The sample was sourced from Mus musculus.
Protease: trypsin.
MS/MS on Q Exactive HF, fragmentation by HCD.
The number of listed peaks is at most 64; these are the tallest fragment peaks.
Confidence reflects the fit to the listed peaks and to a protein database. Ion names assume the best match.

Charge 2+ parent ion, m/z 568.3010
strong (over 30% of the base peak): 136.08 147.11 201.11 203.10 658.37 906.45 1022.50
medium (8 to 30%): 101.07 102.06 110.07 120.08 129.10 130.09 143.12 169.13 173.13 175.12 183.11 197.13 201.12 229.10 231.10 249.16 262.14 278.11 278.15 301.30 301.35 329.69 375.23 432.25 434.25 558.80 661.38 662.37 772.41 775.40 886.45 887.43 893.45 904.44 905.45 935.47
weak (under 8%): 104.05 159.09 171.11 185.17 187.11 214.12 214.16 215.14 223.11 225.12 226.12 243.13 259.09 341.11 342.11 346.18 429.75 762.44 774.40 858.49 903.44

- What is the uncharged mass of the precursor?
  1134.587 Da; that is (m/z − 1.00728) times 2.

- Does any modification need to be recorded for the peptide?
  No, there is none to report.

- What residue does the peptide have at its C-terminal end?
  Arginine, written R.

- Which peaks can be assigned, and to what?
  175.12 -> y1 +R, 375.23 -> y3 +SL, 658.37 -> y5 +PW, 329.69 -> y5++, 772.41 -> y6 +N, 935.47 -> y7 +Y, 1022.50 -> y8 +S, 201.12 -> b2 +IS, 183.11 -> b2-H2O, 346.18 -> b3-H2O, 173.13 -> a2, 136.08 -> imm Y, 159.09 -> imm W

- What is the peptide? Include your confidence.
  #1 ISYNPWSLR (confidence 99%)

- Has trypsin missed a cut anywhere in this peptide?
  Zero missed sites.

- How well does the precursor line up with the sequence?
  theoretical_mz=568.2984; error=+4.6 ppm.